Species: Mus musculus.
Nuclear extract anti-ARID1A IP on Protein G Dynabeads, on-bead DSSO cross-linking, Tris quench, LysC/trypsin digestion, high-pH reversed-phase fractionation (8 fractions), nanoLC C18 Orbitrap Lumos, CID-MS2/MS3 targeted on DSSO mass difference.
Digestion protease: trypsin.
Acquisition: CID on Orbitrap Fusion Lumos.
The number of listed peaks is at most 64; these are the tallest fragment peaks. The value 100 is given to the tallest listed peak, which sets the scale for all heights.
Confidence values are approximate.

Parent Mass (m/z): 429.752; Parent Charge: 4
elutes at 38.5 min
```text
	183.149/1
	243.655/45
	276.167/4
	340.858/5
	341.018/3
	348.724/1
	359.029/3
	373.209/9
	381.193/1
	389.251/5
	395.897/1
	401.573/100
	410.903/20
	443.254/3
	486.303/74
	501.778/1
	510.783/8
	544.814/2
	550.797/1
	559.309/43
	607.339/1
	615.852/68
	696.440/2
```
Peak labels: 276.167 is y2+ +TR, 389.251 is y3+ +L, 486.303 is y4+ +P, 243.655 is y4++, 696.440 is y6+ +PL, 348.724 is y6++, 510.783 is b9++, 340.858 is b9+++, 559.309 is b10++ +P, 373.209 is b10+++, 615.852 is b11++ +L, 410.903 is b11+++, 443.254 is b12+++ +P, 501.778 is b9-H2O++, 550.797 is b10-NH3++, 607.339 is b11-NH3++
Likeliest peptide: KKNQVLHGDPLPLTR, strong
Elemental formula: C76H130N24O21
Theoretical neutral mass: 1714.9842 Da
Bond coverage: 5 of 14
Protein's organism: Mus musculus
Measured neutral mass: 1714.979 Da
Residues the ladder does not order: K1-D9, T14-R15